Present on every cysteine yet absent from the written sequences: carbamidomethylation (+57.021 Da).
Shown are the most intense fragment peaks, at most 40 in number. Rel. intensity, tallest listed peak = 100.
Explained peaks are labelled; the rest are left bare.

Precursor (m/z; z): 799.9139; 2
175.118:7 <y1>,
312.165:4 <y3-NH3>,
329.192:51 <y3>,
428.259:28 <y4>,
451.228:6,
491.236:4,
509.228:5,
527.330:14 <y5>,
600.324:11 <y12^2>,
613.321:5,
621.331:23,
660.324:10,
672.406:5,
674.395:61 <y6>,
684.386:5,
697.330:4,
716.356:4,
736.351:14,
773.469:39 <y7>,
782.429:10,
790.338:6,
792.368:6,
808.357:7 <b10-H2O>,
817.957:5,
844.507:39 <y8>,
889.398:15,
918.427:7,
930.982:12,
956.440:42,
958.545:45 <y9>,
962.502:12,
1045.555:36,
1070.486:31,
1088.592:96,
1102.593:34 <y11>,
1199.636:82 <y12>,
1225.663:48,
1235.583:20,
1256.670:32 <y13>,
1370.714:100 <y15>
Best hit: VEGGGPGSNAVFVVPGR
ID confidence: very strong
Precursor error: -5.0 ppm | Matched intensity: 56% | Backbone bonds with an ion: 12 of 16 | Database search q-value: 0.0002

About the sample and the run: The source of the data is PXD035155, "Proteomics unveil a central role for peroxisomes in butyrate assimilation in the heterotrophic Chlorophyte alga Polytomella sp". Sample from Polytomella sp. SAG 198.80. Sample conditions: strain: SAG 198.80; material: cells; medium: HBP medium with butyrate (1 gC/L); time: exponential growth phase. Proteins were proteolysed with trypsin. The instrument used was Q Exactive HF.